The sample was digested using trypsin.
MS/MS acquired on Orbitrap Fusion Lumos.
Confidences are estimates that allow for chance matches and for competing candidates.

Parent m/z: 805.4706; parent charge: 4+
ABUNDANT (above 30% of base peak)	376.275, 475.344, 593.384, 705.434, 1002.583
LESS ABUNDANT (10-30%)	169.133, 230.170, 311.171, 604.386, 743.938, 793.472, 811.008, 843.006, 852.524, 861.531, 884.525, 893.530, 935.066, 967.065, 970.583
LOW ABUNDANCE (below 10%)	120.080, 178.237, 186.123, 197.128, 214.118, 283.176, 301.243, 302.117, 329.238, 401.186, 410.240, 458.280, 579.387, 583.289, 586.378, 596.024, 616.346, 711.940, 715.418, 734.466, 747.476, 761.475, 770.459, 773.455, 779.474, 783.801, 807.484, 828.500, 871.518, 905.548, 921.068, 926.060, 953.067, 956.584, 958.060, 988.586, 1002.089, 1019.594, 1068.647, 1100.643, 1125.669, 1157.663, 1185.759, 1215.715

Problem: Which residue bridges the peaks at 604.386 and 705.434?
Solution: Gap of 101.048 observed, consistent with residue mass 101.048 for threonine (T).

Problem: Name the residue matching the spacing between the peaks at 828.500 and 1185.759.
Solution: A difference of 357.259 is observed; it matches lysine (K) with a TMT 6/10/11-plex tag, residue mass 357.258.

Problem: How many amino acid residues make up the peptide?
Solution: 24 residues long.

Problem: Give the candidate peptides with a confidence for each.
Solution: (+229.16)-VETGVLK(+229.16)PGM(+15.99)VVTFAPVNVTTEVK(+229.16)
Probability: 0.99

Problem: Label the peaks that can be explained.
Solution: imm(F) (120.080); int PV-28 (169.133); int VN-28 (186.123); int PV (197.128); int VN (214.118); intact tag (230.170); a(1) (301.243); int PGM(+15.99) (302.117); int PVN (311.171); b(1) (329.238); y(1) (376.275); int PGM(+15.99)V (401.186); int PVNV (410.240); b(2) (458.280); y(2) (475.344); y(3)-18 (586.378); b(7)^2 (593.384); y(3) (604.386); b(4) (616.346); y(4) (705.434); b(5) (715.418); b(10)^2 (743.938); b(11)^2 (793.472); b(6) (828.500); b(12)^2 (843.006); b(13)-18^2 (884.525); b(13)^2 (893.530); y(6) (905.548); b(14)-18^2 (958.060); b(14)^2 (967.065); b(15)^2 (1002.583); y(7) (1019.594); b(17)^2 (1100.643); b(18)^2 (1157.663); b(7) (1185.759); y(9) (1215.715)

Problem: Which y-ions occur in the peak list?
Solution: y1, y2, y3, y4, y6, y7 and y9.